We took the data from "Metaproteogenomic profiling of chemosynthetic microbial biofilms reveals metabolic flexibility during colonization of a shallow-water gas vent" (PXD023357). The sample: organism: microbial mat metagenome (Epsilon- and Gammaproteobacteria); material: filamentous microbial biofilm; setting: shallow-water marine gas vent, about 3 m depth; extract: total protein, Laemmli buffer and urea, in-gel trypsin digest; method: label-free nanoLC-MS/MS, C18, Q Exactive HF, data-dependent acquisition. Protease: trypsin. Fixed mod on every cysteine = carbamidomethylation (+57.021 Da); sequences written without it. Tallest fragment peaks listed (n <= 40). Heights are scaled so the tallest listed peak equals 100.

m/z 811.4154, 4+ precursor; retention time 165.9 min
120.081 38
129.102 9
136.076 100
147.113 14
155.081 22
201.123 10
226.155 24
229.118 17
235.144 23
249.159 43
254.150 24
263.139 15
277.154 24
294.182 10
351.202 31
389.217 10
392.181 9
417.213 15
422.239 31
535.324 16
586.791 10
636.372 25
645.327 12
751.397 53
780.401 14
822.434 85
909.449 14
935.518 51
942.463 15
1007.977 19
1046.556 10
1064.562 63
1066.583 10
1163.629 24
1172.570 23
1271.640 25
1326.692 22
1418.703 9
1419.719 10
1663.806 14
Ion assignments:
147.113 → y(1)
294.182 → y(2)
351.202 → y(3)
422.239 → y(4)
535.324 → y(5)
636.372 → y(6)
751.397 → y(7)
822.434 → y(8)
935.518 → y(9)
1064.562 → y(10)
1163.629 → y(11)
1326.692 → y(12)
277.154 → b(2)
1172.570 → b(10)
586.791 → b(10)++
1271.640 → b(11)
1418.703 → b(12)
1663.806 → b(15)
909.449 → b(17)++
129.102 → y(1)-H2O
1046.556 → y(10)-H2O
249.159 → a(2)
155.081 → int. PG
201.123 → int. LS
229.118 → int. EV
235.144 → int. VY-CO
254.150 → int. PGV
263.139 → int. VY
389.217 → int. LAGF
392.181 → int. YVE
417.213 → int. PGVY
645.327 → int. PGVYVE
120.081 → F immonium
136.076 → Y immonium
Peptide matches:
1. YLSQPFHVAEVFTGSPGVYVELADTLAGFK (high)
Modifications: none
Molecular formula: C153H224N34O44
Calculated monoisotopic mass: 3241.6336 Da
Explained intensity: 91%
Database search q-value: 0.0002
Order not fixed by the main ion series: Y1-L2, S3-E10, T13-S15, P16-G17